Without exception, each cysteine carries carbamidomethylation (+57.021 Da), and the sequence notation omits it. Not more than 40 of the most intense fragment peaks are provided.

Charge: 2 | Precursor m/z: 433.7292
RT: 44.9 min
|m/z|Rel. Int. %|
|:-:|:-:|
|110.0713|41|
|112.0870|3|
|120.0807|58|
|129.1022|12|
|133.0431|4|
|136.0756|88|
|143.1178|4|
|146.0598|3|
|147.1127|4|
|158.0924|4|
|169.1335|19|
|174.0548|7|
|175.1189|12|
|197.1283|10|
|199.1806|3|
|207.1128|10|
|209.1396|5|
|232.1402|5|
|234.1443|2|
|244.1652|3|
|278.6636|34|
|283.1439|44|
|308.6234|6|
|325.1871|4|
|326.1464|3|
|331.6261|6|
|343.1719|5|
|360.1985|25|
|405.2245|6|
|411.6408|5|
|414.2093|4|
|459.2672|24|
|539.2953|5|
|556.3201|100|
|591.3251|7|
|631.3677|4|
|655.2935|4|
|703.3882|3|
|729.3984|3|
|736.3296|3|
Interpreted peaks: 175.1189 y1 +R | 232.1402 y2 +G | 360.1985 y3 +Q | 459.2672 y4 +V | 556.3201 y5 +P | 278.6636 y5^2 | 703.3882 y6 +F | 158.0924 y1-NH3 | 343.1719 y3-NH3 | 539.2953 y5-NH3 | 283.1439 a2 | 169.1335 internal PV-CO | 197.1283 internal PV | 325.1871 internal PVQ | 112.0870 imm R-NH3 | 120.0807 imm F | 136.0756 imm Y
Best candidate: YFPVQGR
Match probability: 99%
Chemical formula: C41H59N11O10
Precursor error: -0.9 ppm
Intensity explained: 75%
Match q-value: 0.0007
Precursor neutral mass: 865.444 Da

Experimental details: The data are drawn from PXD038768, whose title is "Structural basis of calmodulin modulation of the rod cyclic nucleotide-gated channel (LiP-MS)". Derived from Bos taurus. Conditions of this sample: material: rod outer segment membranes. The digest was prepared with trypsin. The peptide ions were fragmented by HCD; the mass spectrometer was Orbitrap Exploris 480.